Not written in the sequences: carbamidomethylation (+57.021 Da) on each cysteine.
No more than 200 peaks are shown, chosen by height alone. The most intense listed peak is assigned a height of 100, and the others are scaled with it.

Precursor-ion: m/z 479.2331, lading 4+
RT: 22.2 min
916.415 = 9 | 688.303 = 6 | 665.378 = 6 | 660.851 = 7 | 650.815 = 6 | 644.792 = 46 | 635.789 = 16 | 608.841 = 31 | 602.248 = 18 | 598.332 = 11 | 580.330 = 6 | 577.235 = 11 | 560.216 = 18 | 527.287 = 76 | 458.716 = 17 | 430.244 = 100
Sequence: HGSYDKLDDDGLAPPGTR 90%
Modifications: none; Formula: C81H124N24O30; Share of listed intensity explained: 68%; Bonds covered: 7 of 17; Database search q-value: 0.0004; Measured neutral mass: 1912.903 Da; Order not fixed by the main ion series: H1-D5, L7-D8, D9-G11, P15-R18
Assigned peaks:
- y(4), 430.24
- b(8) 2+, 458.72
- y(5), 527.29
- b(5), 560.22
- y(6)-H2O, 580.33
- y(6), 598.33
- b(11) 2+, 602.25
- b(6), 688.30
- b(8), 916.42

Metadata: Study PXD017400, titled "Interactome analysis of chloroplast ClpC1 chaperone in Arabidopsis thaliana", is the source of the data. Organism: Arabidopsis thaliana. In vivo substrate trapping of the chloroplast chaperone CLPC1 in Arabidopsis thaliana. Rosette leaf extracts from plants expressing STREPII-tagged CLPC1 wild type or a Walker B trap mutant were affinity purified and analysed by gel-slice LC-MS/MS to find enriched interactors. Enzyme: trypsin. The data come from Q Exactive.